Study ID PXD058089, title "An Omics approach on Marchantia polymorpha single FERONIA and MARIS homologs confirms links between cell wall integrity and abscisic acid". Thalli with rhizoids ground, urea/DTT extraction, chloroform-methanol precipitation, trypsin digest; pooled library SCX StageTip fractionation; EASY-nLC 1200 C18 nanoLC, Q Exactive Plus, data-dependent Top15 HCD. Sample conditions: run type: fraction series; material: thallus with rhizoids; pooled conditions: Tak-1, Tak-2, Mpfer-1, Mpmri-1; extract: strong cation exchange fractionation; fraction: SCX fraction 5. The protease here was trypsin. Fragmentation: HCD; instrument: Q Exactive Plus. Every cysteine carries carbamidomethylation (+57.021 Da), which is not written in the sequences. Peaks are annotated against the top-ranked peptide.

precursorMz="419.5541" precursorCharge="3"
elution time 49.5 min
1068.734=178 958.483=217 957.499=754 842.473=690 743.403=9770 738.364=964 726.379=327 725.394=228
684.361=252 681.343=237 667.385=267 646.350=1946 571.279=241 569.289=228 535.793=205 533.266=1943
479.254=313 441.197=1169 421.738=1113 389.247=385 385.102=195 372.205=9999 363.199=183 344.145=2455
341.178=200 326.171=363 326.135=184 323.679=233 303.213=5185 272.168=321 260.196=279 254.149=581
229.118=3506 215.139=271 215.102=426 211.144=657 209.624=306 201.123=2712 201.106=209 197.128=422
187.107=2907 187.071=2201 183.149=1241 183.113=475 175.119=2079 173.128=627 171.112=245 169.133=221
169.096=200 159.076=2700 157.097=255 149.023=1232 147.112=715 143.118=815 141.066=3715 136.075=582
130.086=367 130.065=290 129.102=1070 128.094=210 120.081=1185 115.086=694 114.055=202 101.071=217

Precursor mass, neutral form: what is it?
The neutral mass is 1255.640 Da, from (m/z − 1.00728) × 3.

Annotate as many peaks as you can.
y1 +R: 175.119
y2 +K: 303.213
y3++ +D: 209.624
y4 +D: 533.266
y5 +L: 646.350
y5++: 323.679
y6 +P: 743.403
y6++: 372.205
y7 +V: 842.473
y7++: 421.738
y8 +N[Deamidated]: 957.499
y8++: 479.254
y9++ +L: 535.793
b2 +AD: 187.071
y6-H2O: 725.394
y6-NH3: 726.379
y6-H2O++: 363.199
a2: 159.076
int. VP-CO: 169.133
int. PL-CO: 183.149
int. N[Deamidated]V-CO: 187.107
int. VP: 197.128
int. DL-CO: 201.123
int. PL: 211.144
int. N[Deamidated]V: 215.102
int. DL: 229.118
int. PLD: 326.171
int. DLN[Deamidated]: 344.145
int. PLDD: 441.197
int. PLDDK: 569.289

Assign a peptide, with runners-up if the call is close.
{"ADLN[Deamidated]VPLDDKR": "almost certain"}